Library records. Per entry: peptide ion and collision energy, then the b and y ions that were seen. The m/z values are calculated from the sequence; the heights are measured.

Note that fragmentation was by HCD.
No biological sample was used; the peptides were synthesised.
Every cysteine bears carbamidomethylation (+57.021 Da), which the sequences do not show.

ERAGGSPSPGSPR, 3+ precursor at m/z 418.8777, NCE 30
> 175.1190 4 = y1
> 257.1426 53 = y5^2
> 272.1717 2 = y2
> 300.6586 2 = y6^2
> 328.1616 9 = b7^2
> 359.2037 6 = y3
> 371.6776 2 = b8^2
> 416.2252 36 = y4
> 471.2310 7 = b5
> 513.2780 100 = y5
> 558.2631 64 = b6
> 600.3100 12 = y6
> 697.3628 2 = y7
> 742.3478 17 = b8

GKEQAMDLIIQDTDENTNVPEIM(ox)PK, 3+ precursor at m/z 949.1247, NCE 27
> 147.1128 2 = y1
> 186.1237 2 = b2
> 244.1656 13 = y2
> 315.1663 2 = b3
> 365.6938 5 = y6^2
> 391.2010 15 = y3
> 415.2280 2 = y7^2
> 504.2850 6 = y4
> 514.2620 4 = b5
> 633.3276 3 = y5
> 645.3025 5 = b6
> 722.3610 3 = b13^2
> 730.3804 100 = y6
> 760.3294 5 = b7
> 779.8745 3 = b14^2
> 829.4488 12 = y7
> 844.3958 4 = b15^2
> 873.4135 15 = b8
> 873.8962 2 = y15^2
> 901.4173 2 = b16^2
> 930.4382 8 = y16^2
> 943.4918 26 = y8
> 951.9411 5 = b17^2
> 986.4976 34 = b9
> 1008.9626 2 = b18^2
> 1044.5394 10 = y9
> 1058.4968 12 = b19^2
> 1099.5817 22 = b10
> 1158.5823 9 = y10
> 1227.6401 6 = b11
> 1287.6249 6 = y11
> 1301.6042 3 = b23^2
> 1342.6671 4 = b12
> 1394.6726 2 = y24^2
> 1402.6519 4 = y12
> 1443.7148 2 = b13
> 1558.7417 2 = b14
> 1618.7264 4 = y14

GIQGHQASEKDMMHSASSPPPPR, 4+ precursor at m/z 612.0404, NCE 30
> 171.1128 33 = b2
> 175.1190 10 = y1
> 233.6423 10 = y4^2
> 272.1717 10 = y2
> 282.1686 95 = y5^2
> 299.1714 5 = b3
> 369.2245 24 = y3
> 466.2773 86 = y4
> 517.5662 10 = b14^3
> 546.5768 19 = b15^3
> 563.3300 100 = y5
> 570.2559 24 = b16^3
> 599.2665 19 = b17^3
> 621.3104 5 = b6
> 650.3621 24 = y6
> 697.3229 24 = y19^3
> 707.3161 10 = b13^2
> 716.3301 33 = y20^3
> 737.3940 52 = y7
> 759.0163 43 = y21^3
> 808.4312 19 = y8
> 895.4632 10 = y9
> 941.9122 24 = b18^2

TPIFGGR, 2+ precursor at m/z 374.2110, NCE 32
> 175.1190 6 = y1
> 199.1077 9 = b2
> 232.1404 1 = y2
> 289.1619 17 = y3
> 312.1918 2 = b3
> 323.6872 10 = y6^2
> 436.2303 100 = y4
> 549.3143 53 = y5
> 646.3671 11 = y6

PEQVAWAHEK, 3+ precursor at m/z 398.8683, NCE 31
> 147.1128 13 = y1
> 207.1108 11 = y3^2
> 227.1026 38 = b2
> 242.6293 5 = y4^2
> 276.1554 22 = y2
> 335.6690 6 = y5^2
> 355.1612 100 = b3
> 371.1876 3 = y6^2
> 413.2143 57 = y3
> 454.2296 47 = b4
> 460.2247 2 = b8^2
> 484.2514 66 = y4
> 525.2667 14 = b5
> 670.3307 46 = y5
> 741.3679 30 = y6
> 840.4363 9 = y7

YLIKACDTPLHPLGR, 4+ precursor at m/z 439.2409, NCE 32
> 175.1190 5 = y1
> 221.6423 12 = y4^2
> 232.1404 5 = y2
> 277.1547 6 = b2
> 290.1717 13 = y5^2
> 345.2245 7 = y3
> 395.2401 10 = y7^2
> 442.2773 100 = y4
> 445.7640 9 = y8^2
> 455.5750 18 = y12^3
> 493.2697 7 = y13^3
> 503.2774 3 = y9^2
> 530.9644 2 = y14^3
> 579.3362 20 = y5
> 583.2928 9 = y10^2
> 618.8113 20 = y11^2
> 682.8588 14 = y12^2
> 692.4202 4 = y6
> 789.4730 22 = y7
> 890.5207 5 = y8
> 965.4761 1 = b8
> 1005.5476 7 = y9
> 1165.5782 1 = y10
> 1236.6154 1 = y11

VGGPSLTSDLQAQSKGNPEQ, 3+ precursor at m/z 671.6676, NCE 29
> 147.0764 100 = y1
> 157.0972 4 = b2
> 214.1186 4 = b3
> 276.1190 3 = y2
> 311.1714 2 = b4
> 373.1718 40 = y3
> 398.2034 4 = b5
> 444.2145 4 = y8^2
> 487.2147 2 = y4
> 511.2875 20 = b6
> 544.2361 1 = y5
> 600.3044 2 = y11^2
> 612.3351 5 = b7
> 672.3311 42 = y6
> 759.3632 22 = y7
> 763.8941 2 = b16^2
> 814.3941 40 = b9
> 820.9156 13 = b17^2
> 869.4420 5 = b18^2
> 887.4218 13 = y8
> 927.4782 12 = b10
> 933.9633 5 = b19^2
> 958.4589 22 = y9
> 1055.5367 7 = b11
> 1086.5175 3 = y10
> 1126.5739 5 = b12

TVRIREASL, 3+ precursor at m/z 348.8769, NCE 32
> 132.1019 52 = y1
> 201.1234 13 = b2
> 219.1339 8 = y2
> 313.7085 40 = b5^2
> 357.2245 10 = b3
> 378.2298 100 = b6^2
> 413.7483 39 = b7^2
> 422.7536 5 = y7^2
> 457.2643 38 = b8^2
> 470.3085 3 = b4
> 472.2878 7 = y8^2
> 826.4894 7 = b7

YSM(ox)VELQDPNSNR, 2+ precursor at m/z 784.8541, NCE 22
> 175.1190 10 = y1
> 376.1939 10 = y3
> 398.1380 40 = b3
> 497.2065 40 = b4
> 587.2896 100 = y5
> 626.2490 50 = b5
> 659.8065 40 = y11^2
> 702.3165 100 = y6
> 703.3224 35 = y12^2
> 739.3331 50 = b6
> 830.3751 90 = y7
> 867.3917 50 = b7
> 943.4592 80 = y8
> 982.4186 50 = b8
> 1072.5018 75 = y9
> 1171.5702 30 = y10